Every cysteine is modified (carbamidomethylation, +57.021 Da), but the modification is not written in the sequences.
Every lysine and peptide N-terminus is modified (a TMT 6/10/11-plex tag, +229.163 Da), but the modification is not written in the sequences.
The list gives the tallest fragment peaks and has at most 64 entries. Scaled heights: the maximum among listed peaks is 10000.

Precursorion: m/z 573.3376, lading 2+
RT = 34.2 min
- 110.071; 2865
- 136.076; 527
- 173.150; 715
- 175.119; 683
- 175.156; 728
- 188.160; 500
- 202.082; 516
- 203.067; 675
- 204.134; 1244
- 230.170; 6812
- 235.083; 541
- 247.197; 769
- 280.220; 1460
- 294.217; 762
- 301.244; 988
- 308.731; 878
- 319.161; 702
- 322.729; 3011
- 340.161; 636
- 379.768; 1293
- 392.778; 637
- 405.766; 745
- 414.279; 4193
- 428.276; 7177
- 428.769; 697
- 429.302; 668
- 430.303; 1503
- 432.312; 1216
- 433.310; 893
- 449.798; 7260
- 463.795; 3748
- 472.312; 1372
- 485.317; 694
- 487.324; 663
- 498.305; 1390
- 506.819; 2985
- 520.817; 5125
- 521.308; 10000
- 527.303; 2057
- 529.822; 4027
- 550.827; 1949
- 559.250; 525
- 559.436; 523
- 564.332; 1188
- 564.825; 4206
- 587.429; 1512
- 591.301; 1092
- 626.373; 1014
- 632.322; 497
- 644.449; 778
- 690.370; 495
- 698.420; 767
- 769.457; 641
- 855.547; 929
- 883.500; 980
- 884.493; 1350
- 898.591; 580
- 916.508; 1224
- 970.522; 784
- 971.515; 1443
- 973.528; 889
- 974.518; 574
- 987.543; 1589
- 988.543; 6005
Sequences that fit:
  KGPNANS [probable]
Elemental formula: C43[13C]8H86N12[15N]2O15
Calculated monoisotopic mass: 1144.6606 Da
Intensity explained: 30%
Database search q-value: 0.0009
Protein: Ubiquitin-like FUBI-ribosomal protein eS30 fusion protein (FAU, P62861)
Neutral mass: 1144.661 Da
Order not shown by the fragments: P3-N4
Peaks accounted for: y2-18 (202.082), y2-17 (203.067), intact tag (230.170), GPNA internal (340.161), b4(2+) (428.276), b5(2+) (463.795), b6(2+) (520.817), y6 (559.250), a1 (559.436), prec-18(2+) (564.332), prec-17(2+) (564.825), b1 (587.429), b2 (644.449), b4 (855.547)

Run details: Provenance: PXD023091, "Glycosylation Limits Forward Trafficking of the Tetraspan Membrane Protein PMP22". The sample was taken from Homo sapiens. The sample: strain: HEK293; material: cell lysate; treatment: anti-myc co-immunoprecipitation (PMP22 bait); extract: anti-myc immunoprecipitate; method: TMT 6-plex, MudPIT LC-MS/MS. Digested with trypsin. The fragmentation method was HCD.